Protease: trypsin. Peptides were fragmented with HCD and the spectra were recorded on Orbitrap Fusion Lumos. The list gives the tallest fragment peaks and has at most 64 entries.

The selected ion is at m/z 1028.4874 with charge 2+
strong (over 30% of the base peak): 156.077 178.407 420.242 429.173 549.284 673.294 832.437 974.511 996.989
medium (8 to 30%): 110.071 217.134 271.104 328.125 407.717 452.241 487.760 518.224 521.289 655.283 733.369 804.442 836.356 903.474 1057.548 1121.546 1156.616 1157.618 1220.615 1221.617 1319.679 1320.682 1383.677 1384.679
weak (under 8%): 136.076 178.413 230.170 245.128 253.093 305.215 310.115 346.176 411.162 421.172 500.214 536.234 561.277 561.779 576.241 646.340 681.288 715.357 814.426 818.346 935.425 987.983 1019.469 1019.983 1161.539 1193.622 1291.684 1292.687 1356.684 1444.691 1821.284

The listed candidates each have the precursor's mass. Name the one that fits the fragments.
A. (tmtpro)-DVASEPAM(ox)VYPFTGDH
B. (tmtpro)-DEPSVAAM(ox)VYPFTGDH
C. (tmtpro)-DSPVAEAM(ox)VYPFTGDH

B = (tmtpro)-DEPSVAAM(ox)VYPFTGDH.

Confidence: 0.99
Assigned peaks:
110.07	Imm-H
136.08	Imm-Y
156.08	y1
217.13	int(PF-CO)
245.13	int(PF)
253.09	y2-H2O
271.10	y2
305.22	whole tag
310.12	y3-H2O
328.13	y3
346.18	int(PFT)
411.16	y4-H2O
420.24	b1
421.17	int(FTGD)
429.17	y4
518.22	int(PFTGD)
521.29	a2
549.28	b2
576.24	y5
646.34	b3
655.28	y6-H2O
673.29	y6
715.36	b4-H2O
733.37	b4
804.44	a5
814.43	b5-H2O
818.35	y7-H2O
832.44	b5
836.36	y7
903.47	b6
935.43	y8
974.51	b7
1057.55	b8-CH4SO
1121.55	b8
1156.62	b9-CH4SO
1157.62	b9-CH4SO M+1
1220.62	b9
1221.62	b9 M+1
1319.68	b10-CH4SO
1320.68	b10-CH4SO M+1
1383.68	b10
1384.68	b10 M+1